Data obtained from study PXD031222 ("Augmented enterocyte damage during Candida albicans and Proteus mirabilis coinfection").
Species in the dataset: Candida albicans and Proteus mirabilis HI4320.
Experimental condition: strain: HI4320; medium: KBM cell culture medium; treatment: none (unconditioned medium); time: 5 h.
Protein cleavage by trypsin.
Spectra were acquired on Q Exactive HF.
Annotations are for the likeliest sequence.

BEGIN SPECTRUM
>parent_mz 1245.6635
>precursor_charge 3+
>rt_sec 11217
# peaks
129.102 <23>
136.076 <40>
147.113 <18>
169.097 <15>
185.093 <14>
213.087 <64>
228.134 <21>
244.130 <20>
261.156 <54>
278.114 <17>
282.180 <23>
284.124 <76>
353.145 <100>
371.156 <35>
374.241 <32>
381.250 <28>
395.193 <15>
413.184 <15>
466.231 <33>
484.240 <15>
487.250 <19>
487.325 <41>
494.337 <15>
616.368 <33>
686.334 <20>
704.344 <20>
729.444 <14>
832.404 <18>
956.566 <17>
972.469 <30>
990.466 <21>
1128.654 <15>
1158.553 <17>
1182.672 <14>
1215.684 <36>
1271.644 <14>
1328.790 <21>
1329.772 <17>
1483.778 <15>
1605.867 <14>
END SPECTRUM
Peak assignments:
129.10	y1-H2O
136.08	imm. Y
147.11	y1
169.10	internal-PA
185.09	internal-PD-CO
213.09	internal-PD
228.13	internal-NL
244.13	y2-NH3
261.16	y2
278.11	internal-YGG
282.18	internal-PAI
284.12	internal-PDA
371.16	internal-PDAS
374.24	y3
381.25	internal-PAIV
484.24	internal-PDASI
487.33	y4
616.37	y5
686.33	b7-H2O
704.34	b7
729.44	y6
832.40	b8
956.57	y8
972.47	b10-H2O
990.47	b10
1128.65	y10
1158.55	b12
1215.68	y11
1271.64	b13
1328.79	y12
1483.78	b15
1605.87	y15
Interpretation: LGTMMGIQGTPAIVLPDASIYGGYISATNLLELLNK
Estimated probability: 0.90
Mods: none; Molecular formula: C168H276N40O51S2; Calculated monoisotopic mass: 3733.9675 Da; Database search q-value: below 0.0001; Protein: Thiol:disulfide interchange protein (dsbC, B4F0M9); Protein positions: 197-232; Protein's organism: Proteus mirabilis; Order not shown by the fragments: L1-I7, G9-T10, P11-A12, V14-L15, P16-Y21, G22-Y24, A27-T28, N29-L30